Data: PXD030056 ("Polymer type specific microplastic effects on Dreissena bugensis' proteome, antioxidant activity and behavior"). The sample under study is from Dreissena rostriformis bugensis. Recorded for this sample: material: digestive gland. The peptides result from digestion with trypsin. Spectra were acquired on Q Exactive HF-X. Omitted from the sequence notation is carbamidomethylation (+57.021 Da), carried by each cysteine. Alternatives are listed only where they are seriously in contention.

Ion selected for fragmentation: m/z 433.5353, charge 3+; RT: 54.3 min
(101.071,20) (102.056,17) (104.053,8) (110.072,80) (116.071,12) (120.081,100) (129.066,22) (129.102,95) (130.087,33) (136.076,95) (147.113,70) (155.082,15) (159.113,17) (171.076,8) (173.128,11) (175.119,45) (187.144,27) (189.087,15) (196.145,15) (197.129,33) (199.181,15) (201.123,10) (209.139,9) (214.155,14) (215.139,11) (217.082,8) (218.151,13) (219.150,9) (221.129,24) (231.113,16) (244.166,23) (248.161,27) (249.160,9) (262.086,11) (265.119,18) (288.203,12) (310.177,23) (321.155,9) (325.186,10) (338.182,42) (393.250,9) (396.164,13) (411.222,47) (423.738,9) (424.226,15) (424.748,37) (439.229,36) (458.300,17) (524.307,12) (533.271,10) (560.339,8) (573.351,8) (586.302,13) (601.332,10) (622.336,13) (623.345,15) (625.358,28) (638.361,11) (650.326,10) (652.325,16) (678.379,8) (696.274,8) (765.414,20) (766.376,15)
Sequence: QFHEGNFTYR - 0.90
Mods: none
Chemical formula: C59H79N17O17
Error: +0.1 ppm
Intensity explained: 33%
Bond coverage: 4 of 9
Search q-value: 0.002
Protein match: Uncharacterized protein (DPMN_086952, A0A9D4KT91)
Neutral mass: 1297.584 Da
Order not fixed by the main ion series: Q1-N6
Ion assignments:
ion	m/z
y1	175.119
y2	338.182
y3	439.229
y4	586.302
y2-NH3	321.155
b3-NH3	396.164
b6-NH3	696.274
a1	101.071
imm(E)	102.056
imm(H)	110.072
imm(F)	120.081
imm(Y)	136.076